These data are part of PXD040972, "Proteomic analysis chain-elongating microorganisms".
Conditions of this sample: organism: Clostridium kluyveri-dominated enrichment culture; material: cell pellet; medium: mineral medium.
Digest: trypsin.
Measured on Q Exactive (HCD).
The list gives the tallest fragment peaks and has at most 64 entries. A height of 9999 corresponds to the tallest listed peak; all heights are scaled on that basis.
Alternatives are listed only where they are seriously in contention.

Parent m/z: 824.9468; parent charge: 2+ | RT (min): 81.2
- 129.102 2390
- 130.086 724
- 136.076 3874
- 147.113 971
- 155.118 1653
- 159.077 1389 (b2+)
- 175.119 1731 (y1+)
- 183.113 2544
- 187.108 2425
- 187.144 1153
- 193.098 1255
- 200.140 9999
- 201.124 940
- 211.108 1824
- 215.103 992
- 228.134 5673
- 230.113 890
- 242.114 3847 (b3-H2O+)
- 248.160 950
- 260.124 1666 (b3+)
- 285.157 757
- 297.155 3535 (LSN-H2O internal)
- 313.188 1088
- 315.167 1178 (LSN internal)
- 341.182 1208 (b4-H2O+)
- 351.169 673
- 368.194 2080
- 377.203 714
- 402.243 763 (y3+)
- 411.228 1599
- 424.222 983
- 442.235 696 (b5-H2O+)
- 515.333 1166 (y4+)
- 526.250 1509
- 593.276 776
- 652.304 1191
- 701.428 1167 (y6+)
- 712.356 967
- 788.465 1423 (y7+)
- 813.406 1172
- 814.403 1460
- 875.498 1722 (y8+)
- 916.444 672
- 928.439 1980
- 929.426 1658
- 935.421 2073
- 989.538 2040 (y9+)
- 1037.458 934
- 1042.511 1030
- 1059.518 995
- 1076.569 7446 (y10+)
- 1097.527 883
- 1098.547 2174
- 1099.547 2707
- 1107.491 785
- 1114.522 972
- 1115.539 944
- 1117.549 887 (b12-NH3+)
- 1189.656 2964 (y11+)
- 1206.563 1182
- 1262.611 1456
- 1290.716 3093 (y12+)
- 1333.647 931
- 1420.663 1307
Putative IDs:
* TGTVTLSNSSSVLNLR - 99%
Elemental formula: C68H121N21O26
Neutral mass: 1647.879 Da
Stretches of unproven order: T1-G2, S11-V12, N14-L15